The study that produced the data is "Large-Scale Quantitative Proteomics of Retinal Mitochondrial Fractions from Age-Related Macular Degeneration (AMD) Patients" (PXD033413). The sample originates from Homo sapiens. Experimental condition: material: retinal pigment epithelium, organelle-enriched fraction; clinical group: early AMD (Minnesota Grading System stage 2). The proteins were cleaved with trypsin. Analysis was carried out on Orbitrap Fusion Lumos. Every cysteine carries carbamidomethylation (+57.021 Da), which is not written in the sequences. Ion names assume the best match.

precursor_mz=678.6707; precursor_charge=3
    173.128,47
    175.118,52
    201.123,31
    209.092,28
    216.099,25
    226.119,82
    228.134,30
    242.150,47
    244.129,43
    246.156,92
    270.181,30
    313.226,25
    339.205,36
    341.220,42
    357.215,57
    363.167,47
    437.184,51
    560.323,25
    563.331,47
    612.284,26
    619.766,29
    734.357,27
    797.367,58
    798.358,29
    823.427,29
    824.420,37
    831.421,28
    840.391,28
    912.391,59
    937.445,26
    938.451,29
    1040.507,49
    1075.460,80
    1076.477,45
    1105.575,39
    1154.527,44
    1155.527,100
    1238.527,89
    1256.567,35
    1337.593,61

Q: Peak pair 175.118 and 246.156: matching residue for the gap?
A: With a residue mass of 71.037, alanine (A) matches the gap of 71.038.

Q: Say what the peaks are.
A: y1 +R (175.118); y2 +A (246.156); y5 +HND (612.284); y7 +GQ (797.367); y8 +D (912.391); y9 +Y (1075.460); y10 +Y (1238.527); y10 2+ (619.766); y11 +V (1337.593); b2 +DK (244.129); b3 +L (357.215); b2-H2O (226.119); b3-H2O (339.205); int VGA (228.134); int GAI (242.150); int LVG (270.181); int LVGA (341.220)

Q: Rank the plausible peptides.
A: DKLVGAIVYYDGQHNDAR (99%)